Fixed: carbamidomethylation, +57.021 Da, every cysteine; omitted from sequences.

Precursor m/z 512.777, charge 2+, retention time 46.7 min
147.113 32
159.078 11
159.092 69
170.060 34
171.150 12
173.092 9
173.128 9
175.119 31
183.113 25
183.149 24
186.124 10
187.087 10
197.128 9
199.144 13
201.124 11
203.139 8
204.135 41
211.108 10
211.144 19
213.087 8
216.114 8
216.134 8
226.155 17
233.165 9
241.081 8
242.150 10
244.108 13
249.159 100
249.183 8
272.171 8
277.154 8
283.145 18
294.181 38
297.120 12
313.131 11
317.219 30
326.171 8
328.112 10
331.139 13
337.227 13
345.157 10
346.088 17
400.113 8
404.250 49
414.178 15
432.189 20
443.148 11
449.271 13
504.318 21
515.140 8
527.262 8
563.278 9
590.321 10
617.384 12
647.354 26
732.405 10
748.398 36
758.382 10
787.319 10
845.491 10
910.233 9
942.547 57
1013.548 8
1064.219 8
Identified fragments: 147.113 (y1 +K), 204.135 (y2 +G), 317.219 (y3 +L), 404.250 (y4 +S), 647.354 (y6 +GW), 748.398 (y7 +T), 277.154 (b2 +YL), 186.124 (y2-H2O), 249.159 (a2), 313.131 (internal GWS-H2O), 331.139 (internal GWS), 345.157 (internal TGW), 432.189 (internal TGWS), 159.092 (imm W)
Candidate sequences: {"YLTGWSLGK": 0.99}
Modifications: none
Matched intensity: 40%
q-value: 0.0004
Protein: Clavaminate synthase-like protein (MMYC01_206660, A0A175VWB9)
Measured neutral mass: 1023.539 Da
Order not shown by the fragments: Y1-L2, G4-W5

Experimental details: This sample is of Madurella mycetomatis origin. The proteins underwent trypsin digestion. These are HCD spectra acquired on Q Exactive.